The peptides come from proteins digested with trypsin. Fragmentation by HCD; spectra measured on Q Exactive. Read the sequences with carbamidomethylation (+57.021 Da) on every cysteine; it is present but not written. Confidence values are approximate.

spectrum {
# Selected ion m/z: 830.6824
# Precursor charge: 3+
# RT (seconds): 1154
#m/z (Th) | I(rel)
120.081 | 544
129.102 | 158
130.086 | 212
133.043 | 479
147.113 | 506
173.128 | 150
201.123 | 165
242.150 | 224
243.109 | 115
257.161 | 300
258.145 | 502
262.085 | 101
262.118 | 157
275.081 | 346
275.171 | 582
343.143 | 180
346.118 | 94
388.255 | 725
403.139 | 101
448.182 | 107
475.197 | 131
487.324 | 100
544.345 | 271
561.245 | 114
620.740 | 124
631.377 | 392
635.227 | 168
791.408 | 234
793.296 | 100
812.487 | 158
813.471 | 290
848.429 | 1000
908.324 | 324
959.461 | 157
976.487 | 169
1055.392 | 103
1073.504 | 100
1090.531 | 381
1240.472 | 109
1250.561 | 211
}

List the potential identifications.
{"VTCNCSADFNACNQGCSGVIQK": "99%"}

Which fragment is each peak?
120.081 = imm F; 129.102 = y1-H2O; 130.086 = y1-NH3; 133.043 = imm C(cam); 147.113 = y1; 173.128 = a2; 201.123 = b2; 242.150 = int IQ; 243.109 = int NQ; 257.161 = y2-H2O; 258.145 = y2-NH3; 262.085 = int TC; 262.118 = int FN; 275.081 = int CN; 275.171 = y2; 343.143 = b3-H2O; 346.118 = int NAC; 388.255 = y3; 403.139 = int CNQ; 448.182 = int ADFN; 475.197 = b4; 487.324 = y4; 544.345 = y5; 631.377 = y6; 635.227 = b5; 791.408 = y7; 793.296 = b7; 848.429 = y8; 908.324 = b8; 959.461 = y9-NH3; 976.487 = y9; 1055.392 = b9; 1073.504 = y10-NH3; 1090.531 = y10; 1240.472 = b11; 1250.561 = y11

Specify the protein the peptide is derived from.
Acyltransferase (JBK99_02175, A0A128GNA1), residues 99 to 120; it is shared, with other genes numbering 1.

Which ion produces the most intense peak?
m/z: 848.429 | Ion: y8 | Description: the last 8 residues (GCSGVIQK), charge 1+

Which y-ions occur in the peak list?
y1, y2, y3, y4, y5, y6, y7, y8, y9, y10 and y11.